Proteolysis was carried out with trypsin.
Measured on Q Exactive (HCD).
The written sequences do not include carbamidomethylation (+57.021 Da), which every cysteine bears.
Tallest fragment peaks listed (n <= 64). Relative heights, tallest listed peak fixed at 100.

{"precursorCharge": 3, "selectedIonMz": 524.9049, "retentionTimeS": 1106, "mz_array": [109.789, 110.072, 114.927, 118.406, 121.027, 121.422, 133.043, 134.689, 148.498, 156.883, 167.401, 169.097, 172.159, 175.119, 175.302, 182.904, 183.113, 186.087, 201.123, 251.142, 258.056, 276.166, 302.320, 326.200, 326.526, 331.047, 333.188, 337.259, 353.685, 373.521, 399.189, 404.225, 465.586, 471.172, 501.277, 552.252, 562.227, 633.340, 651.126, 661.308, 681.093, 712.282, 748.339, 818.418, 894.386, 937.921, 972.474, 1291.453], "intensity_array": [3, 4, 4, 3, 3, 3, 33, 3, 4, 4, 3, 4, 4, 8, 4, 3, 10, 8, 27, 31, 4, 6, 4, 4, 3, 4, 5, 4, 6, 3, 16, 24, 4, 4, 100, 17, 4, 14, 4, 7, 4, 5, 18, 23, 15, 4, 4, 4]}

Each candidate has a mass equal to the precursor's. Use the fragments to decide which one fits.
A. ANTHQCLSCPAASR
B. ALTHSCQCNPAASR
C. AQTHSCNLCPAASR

The answer is ANTHQCLSCPAASR, option A.

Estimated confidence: 0.99
Assignments: [(175.12, "y1 +R"), (333.19, "y3 +AS"), (404.23, "y4 +A"), (501.28, "y5 +P"), (251.14, "y5++"), (661.31, "y6 +C"), (748.34, "y7 +S"), (186.09, "b2 +AN"), (552.25, "b5 +THQ"), (712.28, "b6 +C"), (894.39, "b8-H2O"), (169.10, "internal-PA"), (183.11, "internal-LS-H2O"), (201.12, "internal-LS"), (110.07, "imm H"), (133.04, "imm C(cam)")]